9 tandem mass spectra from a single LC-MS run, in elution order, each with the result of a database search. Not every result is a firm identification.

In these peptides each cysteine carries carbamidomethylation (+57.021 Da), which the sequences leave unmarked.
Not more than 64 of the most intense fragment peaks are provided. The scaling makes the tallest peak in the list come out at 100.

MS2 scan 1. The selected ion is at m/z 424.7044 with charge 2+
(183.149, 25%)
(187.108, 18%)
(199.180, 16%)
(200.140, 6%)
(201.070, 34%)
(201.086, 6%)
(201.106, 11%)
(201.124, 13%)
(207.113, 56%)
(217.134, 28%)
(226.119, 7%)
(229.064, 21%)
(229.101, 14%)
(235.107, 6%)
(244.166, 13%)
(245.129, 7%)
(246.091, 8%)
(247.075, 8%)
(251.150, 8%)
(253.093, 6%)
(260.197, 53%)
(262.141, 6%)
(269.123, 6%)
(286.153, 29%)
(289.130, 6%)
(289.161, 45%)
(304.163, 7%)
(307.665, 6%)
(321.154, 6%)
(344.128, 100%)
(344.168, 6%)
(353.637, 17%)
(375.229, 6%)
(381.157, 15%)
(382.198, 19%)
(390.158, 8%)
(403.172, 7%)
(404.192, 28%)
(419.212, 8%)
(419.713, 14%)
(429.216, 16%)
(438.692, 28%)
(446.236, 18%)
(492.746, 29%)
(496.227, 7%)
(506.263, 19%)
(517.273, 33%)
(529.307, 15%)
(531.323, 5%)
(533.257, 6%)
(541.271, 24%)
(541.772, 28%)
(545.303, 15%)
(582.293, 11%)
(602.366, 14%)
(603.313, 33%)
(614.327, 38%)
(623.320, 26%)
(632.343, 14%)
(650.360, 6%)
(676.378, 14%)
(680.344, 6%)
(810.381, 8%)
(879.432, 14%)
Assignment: MNPMDLK
Confidence in the match: 0.45
Assigned peaks:
260.197 → y2
375.229 → y3
506.263 → y4
603.313 → y5
246.091 → b2
229.064 → b2-NH3

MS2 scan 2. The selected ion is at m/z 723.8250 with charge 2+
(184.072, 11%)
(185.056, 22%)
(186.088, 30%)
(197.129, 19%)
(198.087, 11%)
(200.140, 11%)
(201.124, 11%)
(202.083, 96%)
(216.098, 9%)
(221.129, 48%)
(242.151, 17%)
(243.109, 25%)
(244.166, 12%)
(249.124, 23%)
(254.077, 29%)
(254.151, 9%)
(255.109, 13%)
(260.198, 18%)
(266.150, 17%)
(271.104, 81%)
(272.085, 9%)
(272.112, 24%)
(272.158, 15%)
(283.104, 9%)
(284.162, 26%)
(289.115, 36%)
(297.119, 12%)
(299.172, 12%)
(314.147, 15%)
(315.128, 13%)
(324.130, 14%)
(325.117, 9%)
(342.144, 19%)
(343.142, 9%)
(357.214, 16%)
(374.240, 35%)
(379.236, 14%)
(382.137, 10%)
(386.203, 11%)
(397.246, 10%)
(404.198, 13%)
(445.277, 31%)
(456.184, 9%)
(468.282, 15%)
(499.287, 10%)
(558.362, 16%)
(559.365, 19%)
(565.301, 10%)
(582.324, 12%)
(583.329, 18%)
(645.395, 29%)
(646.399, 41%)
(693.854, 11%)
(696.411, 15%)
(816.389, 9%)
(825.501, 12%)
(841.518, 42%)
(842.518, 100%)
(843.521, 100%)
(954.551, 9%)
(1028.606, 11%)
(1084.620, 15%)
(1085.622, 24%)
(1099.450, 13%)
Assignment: TFVGYCSEVCPK
Confidence in the match: 0.35
Assigned peaks:
244.166 → y2
404.198 → y3
1099.450 → y9
249.124 → b2
221.129 → a2

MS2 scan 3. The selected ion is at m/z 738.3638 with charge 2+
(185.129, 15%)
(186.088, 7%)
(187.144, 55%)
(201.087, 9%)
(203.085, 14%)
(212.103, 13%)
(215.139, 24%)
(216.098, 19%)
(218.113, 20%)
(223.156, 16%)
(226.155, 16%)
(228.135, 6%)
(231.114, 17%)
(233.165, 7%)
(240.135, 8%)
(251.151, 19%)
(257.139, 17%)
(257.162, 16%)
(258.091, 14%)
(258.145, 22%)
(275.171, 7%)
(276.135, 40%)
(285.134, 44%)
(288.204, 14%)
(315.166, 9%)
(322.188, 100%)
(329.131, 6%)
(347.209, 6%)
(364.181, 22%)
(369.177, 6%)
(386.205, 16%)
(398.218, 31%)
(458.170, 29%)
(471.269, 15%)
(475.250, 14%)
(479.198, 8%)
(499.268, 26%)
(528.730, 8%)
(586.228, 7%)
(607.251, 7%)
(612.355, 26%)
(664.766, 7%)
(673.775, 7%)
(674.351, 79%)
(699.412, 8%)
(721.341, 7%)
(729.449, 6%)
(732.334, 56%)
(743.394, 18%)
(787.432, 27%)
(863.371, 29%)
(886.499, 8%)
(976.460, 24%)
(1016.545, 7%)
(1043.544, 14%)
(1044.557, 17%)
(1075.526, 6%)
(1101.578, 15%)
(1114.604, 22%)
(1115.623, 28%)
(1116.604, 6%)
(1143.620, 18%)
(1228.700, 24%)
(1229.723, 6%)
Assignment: TIFHLMPCAEQK at M+1
Confidence in the match: 0.99
Molecular formula: C65H103N17O18S2
Assigned peaks:
275.171 → y2
475.250 → y4
732.334 → y6
863.371 → y7
976.460 → y8
215.139 → b2
499.268 → b4
612.355 → b5
743.394 → b6
257.162 → y2-H2O
258.145 → y2-NH3
386.205 → y3-H2O
187.144 → a2
471.269 → a4
398.218 → int IFH
458.170 → int PCAE
586.228 → int PCAEQ

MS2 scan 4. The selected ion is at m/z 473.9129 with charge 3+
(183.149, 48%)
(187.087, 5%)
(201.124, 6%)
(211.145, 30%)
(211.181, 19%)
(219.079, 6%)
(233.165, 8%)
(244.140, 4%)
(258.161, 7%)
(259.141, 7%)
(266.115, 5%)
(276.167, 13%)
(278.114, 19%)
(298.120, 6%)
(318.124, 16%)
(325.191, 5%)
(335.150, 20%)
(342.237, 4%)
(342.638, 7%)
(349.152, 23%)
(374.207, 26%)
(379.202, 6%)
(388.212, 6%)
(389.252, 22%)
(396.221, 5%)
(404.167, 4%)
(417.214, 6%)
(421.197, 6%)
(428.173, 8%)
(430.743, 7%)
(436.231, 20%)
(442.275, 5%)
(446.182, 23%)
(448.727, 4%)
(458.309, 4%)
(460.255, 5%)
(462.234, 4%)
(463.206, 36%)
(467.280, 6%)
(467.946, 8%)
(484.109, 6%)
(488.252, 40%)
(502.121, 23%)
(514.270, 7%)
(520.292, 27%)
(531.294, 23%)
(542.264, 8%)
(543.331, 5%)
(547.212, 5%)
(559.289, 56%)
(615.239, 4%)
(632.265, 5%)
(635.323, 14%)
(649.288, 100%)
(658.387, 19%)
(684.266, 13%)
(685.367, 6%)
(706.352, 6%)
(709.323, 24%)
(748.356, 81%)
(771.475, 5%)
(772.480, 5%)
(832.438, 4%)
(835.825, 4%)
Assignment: PIYNAIVWQCR
Confidence in the match: 0.99
Molecular formula: C65H98N18O16S
Assigned peaks:
335.150 → y2
463.206 → y3
649.288 → y4
748.356 → y5
211.145 → b2
374.207 → b3
488.252 → b4
559.289 → b5
318.124 → y2-NH3
446.182 → y3-NH3
632.265 → y4-NH3
542.264 → b5-NH3
183.149 → a2
460.255 → a4
531.294 → a5
278.114 → int YN
349.152 → int YNA
462.234 → int IYNA

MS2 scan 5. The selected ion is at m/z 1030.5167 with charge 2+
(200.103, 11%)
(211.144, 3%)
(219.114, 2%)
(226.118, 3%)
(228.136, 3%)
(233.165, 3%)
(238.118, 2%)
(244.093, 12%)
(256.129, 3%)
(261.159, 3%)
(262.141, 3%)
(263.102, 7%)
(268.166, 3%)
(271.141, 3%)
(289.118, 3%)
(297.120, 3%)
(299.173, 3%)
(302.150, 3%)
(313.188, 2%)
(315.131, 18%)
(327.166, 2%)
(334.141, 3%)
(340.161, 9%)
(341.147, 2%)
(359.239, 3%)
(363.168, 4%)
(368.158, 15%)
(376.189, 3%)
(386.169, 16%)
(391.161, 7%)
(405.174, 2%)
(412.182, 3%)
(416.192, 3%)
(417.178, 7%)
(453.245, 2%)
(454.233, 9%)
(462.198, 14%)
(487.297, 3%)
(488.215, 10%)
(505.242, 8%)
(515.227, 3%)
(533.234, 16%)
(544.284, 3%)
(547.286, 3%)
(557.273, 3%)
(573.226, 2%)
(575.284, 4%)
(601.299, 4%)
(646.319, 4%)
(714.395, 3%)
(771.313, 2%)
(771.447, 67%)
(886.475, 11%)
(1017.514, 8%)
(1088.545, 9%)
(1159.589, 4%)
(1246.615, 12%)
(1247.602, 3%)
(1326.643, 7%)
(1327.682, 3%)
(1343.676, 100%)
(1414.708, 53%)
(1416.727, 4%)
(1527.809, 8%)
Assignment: AAGADFIAPSAAMDGQVQAIR
Confidence in the match: 0.99
Molecular formula: C88H142N26O29S
Termini: one end was not made by the enzyme
Assigned peaks:
359.239 → y3
487.297 → y4
771.447 → y7
886.475 → y8
1017.514 → y9
1088.545 → y10
1159.589 → y11
1246.615 → y12
1343.676 → y13
1414.708 → y14
1527.809 → y15
200.103 → b3
271.141 → b4
386.169 → b5
533.234 → b6
646.319 → b7
1326.643 → y13-NH3
368.158 → b5-H2O
515.227 → b6-H2O
505.242 → a6
228.136 → int QV
233.165 → int FI-CO
238.118 → int APS-H2O
244.093 → int GAD
256.129 → int APS
261.159 → int FI
263.102 → int DF
299.173 → int VQA
313.188 → int QAI
315.131 → int AGAD
327.166 → int APSA
334.141 → int ADF
376.189 → int DFI
391.161 → int GADF

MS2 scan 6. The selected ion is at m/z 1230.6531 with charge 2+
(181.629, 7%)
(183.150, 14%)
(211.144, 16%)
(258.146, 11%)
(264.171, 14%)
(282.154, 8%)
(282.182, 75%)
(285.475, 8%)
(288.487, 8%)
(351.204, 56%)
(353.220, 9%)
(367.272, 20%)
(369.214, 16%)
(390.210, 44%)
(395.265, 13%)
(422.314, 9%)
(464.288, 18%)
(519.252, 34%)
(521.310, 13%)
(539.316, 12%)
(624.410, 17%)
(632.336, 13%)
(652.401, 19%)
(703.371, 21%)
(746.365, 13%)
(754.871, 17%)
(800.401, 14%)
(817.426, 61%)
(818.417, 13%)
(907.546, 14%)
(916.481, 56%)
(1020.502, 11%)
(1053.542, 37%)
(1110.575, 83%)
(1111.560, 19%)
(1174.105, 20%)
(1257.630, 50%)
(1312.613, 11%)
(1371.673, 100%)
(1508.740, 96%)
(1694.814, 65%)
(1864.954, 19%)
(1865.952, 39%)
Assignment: LPALSLGLWHNFGHVNALESQR at M+1
Confidence in the match: 0.98
Molecular formula: C112H171N33O30
Assigned peaks:
390.210 → y3
519.252 → y4
632.336 → y5
703.371 → y6
817.426 → y7
916.481 → y8
1053.542 → y9
1110.575 → y10
1257.630 → y11
1371.673 → y12
1508.740 → y13
754.871 → y13^2+
1694.814 → y14
211.144 → b2
282.182 → b3
395.265 → b4
652.401 → b7
746.365 → y13-NH3^2+
264.171 → b3-H2O
464.288 → b5-H2O
183.150 → a2
367.272 → a4
624.410 → a7
258.146 → int SLG
369.214 → int PALS
539.316 → int PALSLG

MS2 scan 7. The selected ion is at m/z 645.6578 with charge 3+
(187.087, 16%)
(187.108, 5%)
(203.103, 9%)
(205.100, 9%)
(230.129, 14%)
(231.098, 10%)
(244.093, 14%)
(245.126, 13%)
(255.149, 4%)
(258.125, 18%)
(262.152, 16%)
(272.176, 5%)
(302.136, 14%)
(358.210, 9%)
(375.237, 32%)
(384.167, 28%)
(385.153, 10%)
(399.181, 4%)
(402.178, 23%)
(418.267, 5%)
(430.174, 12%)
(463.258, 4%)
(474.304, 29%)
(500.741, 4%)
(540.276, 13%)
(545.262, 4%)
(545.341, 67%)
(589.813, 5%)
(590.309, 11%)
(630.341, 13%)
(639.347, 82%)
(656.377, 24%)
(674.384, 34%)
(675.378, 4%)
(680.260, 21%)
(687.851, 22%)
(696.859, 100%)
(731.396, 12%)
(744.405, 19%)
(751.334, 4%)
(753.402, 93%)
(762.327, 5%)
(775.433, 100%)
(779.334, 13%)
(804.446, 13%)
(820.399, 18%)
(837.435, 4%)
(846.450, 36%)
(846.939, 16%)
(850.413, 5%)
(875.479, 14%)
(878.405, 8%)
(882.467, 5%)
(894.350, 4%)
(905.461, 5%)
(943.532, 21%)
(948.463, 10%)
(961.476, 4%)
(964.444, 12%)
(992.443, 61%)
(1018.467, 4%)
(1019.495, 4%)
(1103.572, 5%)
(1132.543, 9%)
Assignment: GDAWIDVVNPATEAVISR + a sodium ion in place of a proton (+21.982 Da) (site open)
Confidence in the match: 0.90
Assigned peaks:
262.152 → y2
375.237 → y3
474.304 → y4
545.341 → y5
674.384 → y6
775.433 → y7
943.532 → y9
696.859 → y13^2+
753.402 → y14^2+
846.450 → y15^2+
244.093 → b3
430.174 → b4
680.260 → b6
779.334 → b7
878.405 → b8
992.443 → b9
245.126 → y2-NH3
358.210 → y3-NH3
656.377 → y6-H2O
463.258 → y9-H2O^2+
687.851 → y13-H2O^2+
744.405 → y14-H2O^2+
837.435 → y15-H2O^2+
402.178 → a4
850.413 → a8
203.103 → int TE-CO
230.129 → int AW-CO
231.098 → int TE
258.125 → int AW
302.136 → int ATE

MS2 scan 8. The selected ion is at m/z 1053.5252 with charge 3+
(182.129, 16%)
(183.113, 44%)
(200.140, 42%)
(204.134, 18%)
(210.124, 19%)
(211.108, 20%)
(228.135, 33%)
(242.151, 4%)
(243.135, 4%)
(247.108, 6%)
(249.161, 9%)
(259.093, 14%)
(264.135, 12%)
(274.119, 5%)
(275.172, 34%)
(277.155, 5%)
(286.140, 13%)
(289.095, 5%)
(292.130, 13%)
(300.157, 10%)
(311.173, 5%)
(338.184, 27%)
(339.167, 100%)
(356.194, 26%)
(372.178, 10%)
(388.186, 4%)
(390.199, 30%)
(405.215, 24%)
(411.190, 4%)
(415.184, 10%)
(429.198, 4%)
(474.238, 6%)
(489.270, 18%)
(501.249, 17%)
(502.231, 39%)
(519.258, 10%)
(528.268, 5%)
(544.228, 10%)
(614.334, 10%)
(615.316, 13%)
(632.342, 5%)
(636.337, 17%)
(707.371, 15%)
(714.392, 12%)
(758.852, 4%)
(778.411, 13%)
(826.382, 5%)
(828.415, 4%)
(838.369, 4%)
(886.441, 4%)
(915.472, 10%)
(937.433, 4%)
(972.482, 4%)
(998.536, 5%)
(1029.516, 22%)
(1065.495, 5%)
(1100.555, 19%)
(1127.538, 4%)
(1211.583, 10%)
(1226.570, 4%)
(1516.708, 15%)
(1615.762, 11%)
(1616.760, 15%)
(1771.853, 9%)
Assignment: QVQYLVDGLEEIGVVCQQAGGHAAFVDAGK
Confidence in the match: 0.99
Molecular formula: C138H216N38O45S
Termini: one end was not made by the enzyme
Assigned peaks:
204.134 → y2
275.172 → y3
390.199 → y4
489.270 → y5
636.337 → y6
707.371 → y7
778.411 → y8
915.472 → y9
972.482 → y10
1029.516 → y11
1100.555 → y12
1516.708 → y15
758.852 → y15^2+
1615.762 → y16
1771.853 → y18
886.441 → y18^2+
228.135 → b2
356.194 → b3
519.258 → b4
632.342 → b5
1211.583 → y13-NH3
210.124 → b2-H2O
211.108 → b2-NH3
338.184 → b3-H2O
339.167 → b3-NH3
501.249 → b4-H2O
502.231 → b4-NH3
614.334 → b5-H2O
615.316 → b5-NH3
714.392 → b6-NH3
998.536 → b9-H2O
200.140 → a2
243.135 → int LE
249.161 → int YL-CO
259.093 → int EE
264.135 → int QY-CO
277.155 → int YL
286.140 → int DGL
289.095 → int CQ
292.130 → int QY
300.157 → int GLE
372.178 → int LEE
405.215 → int QYL
415.184 → int DGLE
429.198 → int GLEE
1616.760 → y16 M+1

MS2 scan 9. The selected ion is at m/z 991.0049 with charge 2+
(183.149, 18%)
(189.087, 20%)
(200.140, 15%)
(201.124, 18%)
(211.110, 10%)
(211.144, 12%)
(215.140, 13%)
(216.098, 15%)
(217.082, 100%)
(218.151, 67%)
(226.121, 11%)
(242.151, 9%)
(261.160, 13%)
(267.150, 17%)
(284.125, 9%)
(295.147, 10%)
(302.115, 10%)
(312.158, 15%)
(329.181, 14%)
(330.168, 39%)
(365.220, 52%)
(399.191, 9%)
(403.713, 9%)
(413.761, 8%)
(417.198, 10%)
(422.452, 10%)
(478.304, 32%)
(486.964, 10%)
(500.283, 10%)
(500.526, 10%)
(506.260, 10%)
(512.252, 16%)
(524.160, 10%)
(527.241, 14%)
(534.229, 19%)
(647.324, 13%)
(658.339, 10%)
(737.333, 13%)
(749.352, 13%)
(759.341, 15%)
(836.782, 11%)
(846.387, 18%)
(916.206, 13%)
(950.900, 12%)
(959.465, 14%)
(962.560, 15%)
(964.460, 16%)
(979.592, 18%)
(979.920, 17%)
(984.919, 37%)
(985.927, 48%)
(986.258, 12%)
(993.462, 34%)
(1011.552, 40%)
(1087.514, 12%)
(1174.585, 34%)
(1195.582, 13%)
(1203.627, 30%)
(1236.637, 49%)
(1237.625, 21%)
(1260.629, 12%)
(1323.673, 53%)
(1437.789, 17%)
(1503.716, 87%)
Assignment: SELSQLSPQPLWDIFAK with a sodium ion in place of a proton (+21.982 Da); the site is not settled
Confidence in the match: 0.90
Assigned peaks:
218.151 → y2
365.220 → y3
478.304 → y4
506.260 → y8^2+
1236.637 → y10
1323.673 → y11
217.082 → b2
330.168 → b3
417.198 → b4
658.339 → b6
1503.716 → b13
200.140 → y2-H2O
201.124 → y2-NH3
312.158 → b3-H2O
399.191 → b4-H2O
527.241 → b5-H2O
189.087 → a2
183.149 → int PL-CO
211.144 → int PL
216.098 → int SQ
226.121 → int PQ
242.151 → int QL
261.160 → int IF
329.181 → int LSQ
759.341 → int PQPLWD(na)

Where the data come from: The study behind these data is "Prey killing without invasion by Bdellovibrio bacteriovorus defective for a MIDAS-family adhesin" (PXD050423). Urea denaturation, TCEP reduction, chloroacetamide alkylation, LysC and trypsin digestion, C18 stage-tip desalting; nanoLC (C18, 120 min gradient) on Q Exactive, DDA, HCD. Sample details: organism: Escherichia coli prey with Bdellovibrio bacteriovorus predator; strain: B. bacteriovorus HD100 Δbd0875 on E. coli S17-1; material: empty bdelloplasts enriched by Percoll gradient; genotype: predator deletion of bd0875 (MIDAS adhesin). Protease used: trypsin. Instrument used: Q Exactive. Fragmentation used: HCD.